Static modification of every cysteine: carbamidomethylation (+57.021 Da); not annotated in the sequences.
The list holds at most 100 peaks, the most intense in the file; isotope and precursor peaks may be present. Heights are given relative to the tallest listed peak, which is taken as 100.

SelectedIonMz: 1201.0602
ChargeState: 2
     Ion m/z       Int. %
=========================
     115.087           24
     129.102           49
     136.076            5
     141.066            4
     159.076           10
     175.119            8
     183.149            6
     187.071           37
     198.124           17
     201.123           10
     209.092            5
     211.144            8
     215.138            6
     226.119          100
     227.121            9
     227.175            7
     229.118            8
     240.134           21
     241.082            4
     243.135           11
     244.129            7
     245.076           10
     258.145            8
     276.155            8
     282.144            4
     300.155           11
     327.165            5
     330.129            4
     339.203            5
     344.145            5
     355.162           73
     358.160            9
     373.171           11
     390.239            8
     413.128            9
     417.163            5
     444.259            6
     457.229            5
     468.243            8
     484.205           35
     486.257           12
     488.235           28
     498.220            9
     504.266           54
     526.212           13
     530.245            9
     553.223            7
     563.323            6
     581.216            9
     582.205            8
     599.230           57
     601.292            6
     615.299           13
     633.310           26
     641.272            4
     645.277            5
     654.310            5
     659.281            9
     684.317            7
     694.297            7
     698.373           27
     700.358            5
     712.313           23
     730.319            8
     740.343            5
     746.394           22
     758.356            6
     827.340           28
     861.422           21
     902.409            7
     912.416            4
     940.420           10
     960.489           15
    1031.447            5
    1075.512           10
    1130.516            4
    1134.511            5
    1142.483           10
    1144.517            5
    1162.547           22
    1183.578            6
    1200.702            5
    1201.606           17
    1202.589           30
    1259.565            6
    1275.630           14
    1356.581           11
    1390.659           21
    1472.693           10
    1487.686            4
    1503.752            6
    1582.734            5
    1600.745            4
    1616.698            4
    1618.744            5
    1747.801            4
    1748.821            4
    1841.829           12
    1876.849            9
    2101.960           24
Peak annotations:
504.266: y4
633.310: y5
746.394: y6
861.422: y7
960.489: y8
1075.512: y9
1162.547: y10
1275.630: y11
1390.659: y12
1503.752: y13
1747.801: y15
1876.849: y16
2101.960: y18
187.071: b2
300.155: b3
654.310: b6
243.135: y2-H2O
358.160: y3-H2O
486.257: y4-H2O
615.299: y5-H2O
1600.745: y14-H2O
282.144: b3-H2O
159.076: a2
330.129: internal DVD
339.203: internal LPQ
344.145: internal DID
355.162: internal PQE
373.171: internal EKD
417.163: internal SDVD
457.229: internal DIDL
468.243: internal ELPQ
484.205: internal PQEE
599.230: internal PQEED
712.313: internal PQEEDI
Peptide call: GELPQEEDIDLSDVDLEKDEL (0.99)
Modified residues: none
Molecular formula: C101H161N23O44
Monoisotopic mass: 2400.1068 Da
Error: -0.4 ppm
Intensity explained: 45%
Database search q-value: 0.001
Peptide ends: one end was not made by the enzyme
Order not shown by the fragments: G1-E2, P4-Q5, E7-D8, K18-L21

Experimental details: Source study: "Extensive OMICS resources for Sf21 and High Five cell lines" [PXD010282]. Species in the dataset: Spodoptera frugiperda and Trichoplusia ni. The proteins underwent trypsin digestion. Fragments with a clear isotope pattern were recalculated as singly charged ions.